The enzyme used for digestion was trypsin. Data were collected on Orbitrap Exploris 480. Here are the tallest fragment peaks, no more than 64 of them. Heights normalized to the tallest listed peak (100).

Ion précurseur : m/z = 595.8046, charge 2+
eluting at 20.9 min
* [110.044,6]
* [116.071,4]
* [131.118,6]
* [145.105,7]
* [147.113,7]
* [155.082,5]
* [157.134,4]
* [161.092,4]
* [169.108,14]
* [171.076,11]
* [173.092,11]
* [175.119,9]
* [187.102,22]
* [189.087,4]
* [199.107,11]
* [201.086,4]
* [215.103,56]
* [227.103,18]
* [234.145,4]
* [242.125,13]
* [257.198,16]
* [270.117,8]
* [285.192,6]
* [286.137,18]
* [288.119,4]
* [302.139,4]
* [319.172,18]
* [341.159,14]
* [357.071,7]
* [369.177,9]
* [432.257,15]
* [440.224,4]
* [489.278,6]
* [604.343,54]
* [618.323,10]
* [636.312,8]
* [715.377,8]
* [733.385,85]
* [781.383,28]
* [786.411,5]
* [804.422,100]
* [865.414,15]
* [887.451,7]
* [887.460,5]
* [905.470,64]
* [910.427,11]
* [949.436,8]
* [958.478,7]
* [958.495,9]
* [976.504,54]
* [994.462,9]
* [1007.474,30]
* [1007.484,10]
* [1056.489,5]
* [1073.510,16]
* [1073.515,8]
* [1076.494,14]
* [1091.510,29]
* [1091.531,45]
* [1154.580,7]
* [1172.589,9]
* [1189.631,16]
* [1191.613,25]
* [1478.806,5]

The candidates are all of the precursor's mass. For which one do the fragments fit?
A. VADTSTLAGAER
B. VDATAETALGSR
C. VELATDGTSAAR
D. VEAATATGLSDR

B fits best. The number of matched b and y ions is 6 for A, 11 for B, 2 for C and 2 for D.

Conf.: near certain
Peak annotations: y1 175.119; y3 319.172; y4 432.257; y6 604.343; y7 733.385; y8 804.422; y9 905.470; y10 976.504; y11 1091.531; b2 215.103; b3 286.137; y7-H2O 715.377; y8-H2O 786.411; y9-H2O 887.460; y10-H2O 958.495; y11-H2O 1073.515; b4-H2O 369.177; int(AT-H2O) 155.082; int(AT) 173.092; int(AE) 201.086; int(DAT) 288.119